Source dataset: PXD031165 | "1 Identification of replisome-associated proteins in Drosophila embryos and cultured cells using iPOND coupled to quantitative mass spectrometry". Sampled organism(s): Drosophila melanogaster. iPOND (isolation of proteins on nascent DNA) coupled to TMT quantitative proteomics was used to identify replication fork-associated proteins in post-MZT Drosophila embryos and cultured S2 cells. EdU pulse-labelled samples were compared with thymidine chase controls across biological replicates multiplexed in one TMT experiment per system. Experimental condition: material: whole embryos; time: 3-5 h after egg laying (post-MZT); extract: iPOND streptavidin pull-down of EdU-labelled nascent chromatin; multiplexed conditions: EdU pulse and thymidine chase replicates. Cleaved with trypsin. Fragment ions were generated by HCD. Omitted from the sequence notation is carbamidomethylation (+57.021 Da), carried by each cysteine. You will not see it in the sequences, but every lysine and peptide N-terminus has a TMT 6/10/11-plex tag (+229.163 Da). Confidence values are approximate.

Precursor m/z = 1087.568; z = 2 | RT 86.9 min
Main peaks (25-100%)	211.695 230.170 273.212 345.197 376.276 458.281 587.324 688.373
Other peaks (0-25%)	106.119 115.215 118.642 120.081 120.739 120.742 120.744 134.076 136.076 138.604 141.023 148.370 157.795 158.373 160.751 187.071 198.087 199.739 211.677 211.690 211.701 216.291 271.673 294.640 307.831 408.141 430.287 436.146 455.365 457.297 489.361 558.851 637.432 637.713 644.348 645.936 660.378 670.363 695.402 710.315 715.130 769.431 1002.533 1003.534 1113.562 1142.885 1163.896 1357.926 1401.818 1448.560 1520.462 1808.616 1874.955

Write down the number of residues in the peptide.
A total of 14 residues.

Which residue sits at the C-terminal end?
It is lysine (K).

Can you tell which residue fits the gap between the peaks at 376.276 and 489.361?
Spacing 113.085 -> leucine or isoleucine (L/I), residue mass 113.084.

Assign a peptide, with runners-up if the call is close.
DLETVQSEYDEFLK, 99%

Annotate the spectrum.
376.276 (y1), 489.361 (y2), 345.197 (b1), 458.281 (b2), 587.324 (b3), 688.373 (b4), 1002.533 (b7), 670.363 (b4-H2O), 769.431 (b5-H2O), 1113.562 (b8-H2O), 430.287 (a2), 660.378 (a4), 408.141 (int. EYD), 120.081 (Imm-F), 136.076 (Imm-Y), 230.170 (whole tag), 1003.534 (b7 M+1)

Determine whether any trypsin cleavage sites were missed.
No missed cleavages.

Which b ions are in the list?
b1, b2, b3, b4 and b7.

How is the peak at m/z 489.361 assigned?
mz=489.361; ion=y2; description=the last 2 residues (LK), charge 1+

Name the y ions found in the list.
y1 and y2.